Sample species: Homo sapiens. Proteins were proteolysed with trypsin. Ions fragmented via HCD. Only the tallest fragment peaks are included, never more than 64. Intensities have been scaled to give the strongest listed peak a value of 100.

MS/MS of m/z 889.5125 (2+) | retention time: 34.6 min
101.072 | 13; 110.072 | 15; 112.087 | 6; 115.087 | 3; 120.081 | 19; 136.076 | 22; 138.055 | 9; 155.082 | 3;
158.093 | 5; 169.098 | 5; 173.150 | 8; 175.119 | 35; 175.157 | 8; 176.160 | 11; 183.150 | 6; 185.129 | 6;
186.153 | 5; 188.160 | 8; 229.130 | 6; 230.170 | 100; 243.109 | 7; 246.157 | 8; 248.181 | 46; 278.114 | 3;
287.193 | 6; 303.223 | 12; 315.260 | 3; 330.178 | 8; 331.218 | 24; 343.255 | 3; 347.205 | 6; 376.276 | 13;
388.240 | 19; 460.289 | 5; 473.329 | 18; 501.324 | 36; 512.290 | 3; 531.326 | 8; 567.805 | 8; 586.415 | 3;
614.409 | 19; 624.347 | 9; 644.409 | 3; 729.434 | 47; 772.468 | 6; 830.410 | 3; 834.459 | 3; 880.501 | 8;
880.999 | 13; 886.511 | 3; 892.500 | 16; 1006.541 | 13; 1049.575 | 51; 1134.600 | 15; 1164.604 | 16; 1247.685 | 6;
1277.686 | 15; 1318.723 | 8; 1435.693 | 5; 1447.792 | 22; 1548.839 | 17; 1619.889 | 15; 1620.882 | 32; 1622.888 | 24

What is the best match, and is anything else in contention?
{"[TMT6plex]-TGLIDYNQLALTAR": "90%"}

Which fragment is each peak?
y1+ +R 175.119
y2+ +A 246.157
y3+ +T 347.205
y4+ +L 460.289
y5+ +A 531.326
y6+ +L 644.409
y7+ +Q 772.468
y8+ +N 886.511
y9+ +Y 1049.575
y10+ +D 1164.604
y11+ +I 1277.686
y13+ +GL 1447.792
b1+ +[TMT6plex]-T 331.218
b2+ +G 388.240
b3+ +L 501.324
b4+ +I 614.409
b5+ +D 729.434
b6+ +Y 892.500
b7+ +N 1006.541
b8+ +Q 1134.600
b9+ +L 1247.685
b10+ +A 1318.723
y1-NH3+ 158.093
y2-NH3+ 229.130
y3-NH3+ 330.178
a1+ 303.223
a3+ 473.329
a4+ 586.415
precursor-H2O++ 880.501
precursor-NH3++ 880.999
internal LA 185.129
internal NQ 243.109
internal YN 278.114
immonium Q 101.072
immonium R-NH3 112.087
immonium Y 136.076
whole tag 230.170

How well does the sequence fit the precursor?
That is an error of +9.4 ppm, since the calculated m/z is 889.5041.